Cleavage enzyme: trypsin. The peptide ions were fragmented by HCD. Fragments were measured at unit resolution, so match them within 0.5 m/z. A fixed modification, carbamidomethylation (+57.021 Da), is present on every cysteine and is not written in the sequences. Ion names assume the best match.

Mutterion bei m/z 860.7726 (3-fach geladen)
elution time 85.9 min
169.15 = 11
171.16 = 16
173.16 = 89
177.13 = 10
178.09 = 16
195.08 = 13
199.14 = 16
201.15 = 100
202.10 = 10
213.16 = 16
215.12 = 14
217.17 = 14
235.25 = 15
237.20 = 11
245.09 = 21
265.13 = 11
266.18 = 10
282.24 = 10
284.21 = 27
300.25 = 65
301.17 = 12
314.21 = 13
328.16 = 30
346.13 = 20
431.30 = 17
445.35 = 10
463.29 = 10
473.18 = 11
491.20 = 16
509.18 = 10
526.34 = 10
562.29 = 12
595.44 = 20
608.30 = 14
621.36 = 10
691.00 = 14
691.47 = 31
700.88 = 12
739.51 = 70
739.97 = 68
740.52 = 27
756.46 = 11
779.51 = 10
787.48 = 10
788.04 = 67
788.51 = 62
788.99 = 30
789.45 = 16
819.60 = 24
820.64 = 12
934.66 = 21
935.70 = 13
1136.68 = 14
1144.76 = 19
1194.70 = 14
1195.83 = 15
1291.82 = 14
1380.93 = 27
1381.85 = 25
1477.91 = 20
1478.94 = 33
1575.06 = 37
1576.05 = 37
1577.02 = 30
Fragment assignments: y2 = 284.21, y3 = 431.30, y5 = 691.47, y6 = 819.60, y7 = 934.66, y9 = 1136.68, y11 = 1380.93, y11^2+ = 691.00, y12 = 1477.91, y12^2+ = 739.51, y13 = 1575.06, y13^2+ = 788.04, b2 = 201.15, b3 = 300.25, y4-18 = 526.34, b3-18 = 282.24, a2 = 173.16, y6 isotope = 820.64, y7 isotope = 935.70, y11 isotope = 1381.85, y13 isotope = 1576.05
Shortlist: {"SLVVDETYVPPPFSDDKFIFHK": "99%"}
Mods: none; Molecular formula: C123H178N26O35; Theoretical neutral mass: 2579.2948 Da; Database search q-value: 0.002